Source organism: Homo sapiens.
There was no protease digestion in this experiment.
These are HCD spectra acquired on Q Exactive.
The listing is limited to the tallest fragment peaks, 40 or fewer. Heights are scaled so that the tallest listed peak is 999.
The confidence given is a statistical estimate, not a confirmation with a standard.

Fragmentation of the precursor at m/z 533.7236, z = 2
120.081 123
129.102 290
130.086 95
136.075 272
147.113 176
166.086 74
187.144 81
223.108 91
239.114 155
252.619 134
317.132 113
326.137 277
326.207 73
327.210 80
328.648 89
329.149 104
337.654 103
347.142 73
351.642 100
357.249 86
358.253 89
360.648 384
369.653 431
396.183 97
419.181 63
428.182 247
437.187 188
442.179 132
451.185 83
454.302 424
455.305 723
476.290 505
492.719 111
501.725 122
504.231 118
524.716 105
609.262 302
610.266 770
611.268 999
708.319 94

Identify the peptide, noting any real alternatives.
HTAGHM[+15.9949]SYF 99%

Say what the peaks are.
ion	m/z
y1	166.086
y2	329.149
b2	239.114
b5	504.231
b5^2	252.619
b6^2	326.137
b7^2	369.653
b8^2	451.185
b6-H2O^2	317.132
b7-H2O^2	360.648
b8-H2O^2	442.179
precursor-CH4SO^2	501.725
precursor-H2O^2	524.716
imm. F	120.081
imm. Y	136.075

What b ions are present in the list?
b2, b5, b6, b7 and b8.

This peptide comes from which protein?
Hydroxyacylglutathione hydrolase-like protein (HAGHL, Q6PII5), residues 110 to 118.

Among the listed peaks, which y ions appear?
y1 and y2.

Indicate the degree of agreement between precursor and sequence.
The expected m/z is 533.7242, making the error -1.1 ppm.